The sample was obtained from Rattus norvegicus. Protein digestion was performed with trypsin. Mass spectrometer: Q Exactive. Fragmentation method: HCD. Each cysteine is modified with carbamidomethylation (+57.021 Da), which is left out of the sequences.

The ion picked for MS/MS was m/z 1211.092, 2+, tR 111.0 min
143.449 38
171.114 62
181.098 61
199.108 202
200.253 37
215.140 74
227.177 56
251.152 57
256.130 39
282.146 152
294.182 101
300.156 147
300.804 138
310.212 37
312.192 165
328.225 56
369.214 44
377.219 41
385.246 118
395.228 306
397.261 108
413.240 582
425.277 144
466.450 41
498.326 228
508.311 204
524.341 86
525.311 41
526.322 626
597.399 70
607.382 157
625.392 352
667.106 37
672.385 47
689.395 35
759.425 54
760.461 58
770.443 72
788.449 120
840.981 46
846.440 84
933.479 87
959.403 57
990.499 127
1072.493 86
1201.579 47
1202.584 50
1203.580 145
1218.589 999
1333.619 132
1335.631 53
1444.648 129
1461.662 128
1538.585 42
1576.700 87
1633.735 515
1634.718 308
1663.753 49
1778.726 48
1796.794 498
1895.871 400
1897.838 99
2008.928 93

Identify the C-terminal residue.
Lysine (K).

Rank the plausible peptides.
TPTLIVYGDQDPMGSSSFQHLK (99%)

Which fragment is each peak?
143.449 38 unknown
171.114 62 a2
181.098 61 b2-H2O
199.108 202 b2
200.253 37 unknown
215.140 74 int TL
227.177 56 int LI
251.152 57 int HL
256.130 39 unknown
282.146 152 b3-H2O
294.182 101 int PTL-H2O
300.156 147 b3
300.804 138 unknown
310.212 37 int TLI-H2O
312.192 165 int PTL
328.225 56 int TLI
369.214 44 unknown
377.219 41 unknown
385.246 118 a4
395.228 306 b4-H2O
397.261 108 y3
413.240 582 b4
425.277 144 int PTLI
466.450 41 unknown
498.326 228 a5
508.311 204 b5-H2O
524.341 86 int PTLIV
525.311 41 y4
526.322 626 b5
597.399 70 a6
607.382 157 b6-H2O
625.392 352 b6
667.106 37 unknown
672.385 47 y5
689.395 35 unknown
759.425 54 y6
760.461 58 a7
770.443 72 b7-H2O
788.449 120 b7
840.981 46 unknown
846.440 84 y7
933.479 87 y8
959.403 57 unknown
990.499 127 y9
1072.493 86 b20-H2O 2+
1201.579 47 y11-NH3
1202.584 50 precursor-NH3 2+
1203.580 145 b11
1218.589 999 y11
1333.619 132 y12
1335.631 53 unknown
1444.648 129 y13-NH3
1461.662 128 y13
1538.585 42 unknown
1576.700 87 y14
1633.735 515 y15
1634.718 308 unknown
1663.753 49 unknown
1778.726 48 unknown
1796.794 498 y16
1895.871 400 y17
1897.838 99 unknown
2008.928 93 y18

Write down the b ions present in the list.
b2, b3, b4, b5, b6, b7 and b11.

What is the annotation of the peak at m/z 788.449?
m/z 788.449, ion b7, the first 7 residues (TPTLIVY), charge 1+.

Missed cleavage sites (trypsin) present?
Zero missed sites.